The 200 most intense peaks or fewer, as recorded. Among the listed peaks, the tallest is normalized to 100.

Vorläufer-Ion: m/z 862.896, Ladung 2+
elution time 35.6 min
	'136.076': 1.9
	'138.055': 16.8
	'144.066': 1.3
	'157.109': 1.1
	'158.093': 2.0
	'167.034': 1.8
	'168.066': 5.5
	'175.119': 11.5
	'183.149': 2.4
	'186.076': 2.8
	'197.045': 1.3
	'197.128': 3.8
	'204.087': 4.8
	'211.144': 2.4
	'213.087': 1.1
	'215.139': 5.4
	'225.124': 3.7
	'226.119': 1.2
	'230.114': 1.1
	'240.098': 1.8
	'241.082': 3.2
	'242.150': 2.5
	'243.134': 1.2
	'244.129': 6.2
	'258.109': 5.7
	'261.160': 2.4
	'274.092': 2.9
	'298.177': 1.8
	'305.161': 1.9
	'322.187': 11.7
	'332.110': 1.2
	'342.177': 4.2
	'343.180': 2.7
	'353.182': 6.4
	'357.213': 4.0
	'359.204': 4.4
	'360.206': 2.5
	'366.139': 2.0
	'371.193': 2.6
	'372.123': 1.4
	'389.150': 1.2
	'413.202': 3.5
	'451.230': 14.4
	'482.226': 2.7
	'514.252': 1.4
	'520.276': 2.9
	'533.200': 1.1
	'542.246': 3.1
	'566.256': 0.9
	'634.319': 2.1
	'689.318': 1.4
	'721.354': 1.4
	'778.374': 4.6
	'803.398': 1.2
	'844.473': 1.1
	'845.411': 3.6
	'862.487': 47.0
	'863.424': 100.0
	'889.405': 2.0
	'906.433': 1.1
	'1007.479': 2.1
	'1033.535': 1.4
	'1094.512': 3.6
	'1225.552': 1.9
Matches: {"ELQEMSTQGSNYIN[Ammonia-loss]K": 0.75}
Precursor neutral mass: 1723.777 Da
Ion assignments: 136.076 Y immonium, 215.139 a2+, 225.124 b2-H2O+, 226.119 y2-H2O+, 243.134 b2+, 244.129 y2+, 353.182 b3-H2O+, 357.213 y3+, 371.193 b3+, 389.150 internal QEM, 482.226 b4-H2O+, 520.276 y4+, 634.319 y5+, 721.354 y6+, 778.374 y7+, 889.405 y8-NH3+, 906.433 y8+, 1007.479 y9+, 1094.512 y10+, 1225.552 y11+

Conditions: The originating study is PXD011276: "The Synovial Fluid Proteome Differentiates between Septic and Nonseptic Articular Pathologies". Origin (species): Equus caballus. Sample conditions: material: synovial fluid; health: healthy; collection: post mortem, abattoir; extract: ProteoMiner low-abundance protein enrichment, on-bead tryptic digest. The protease here was trypsin. The instrument used was Q Exactive.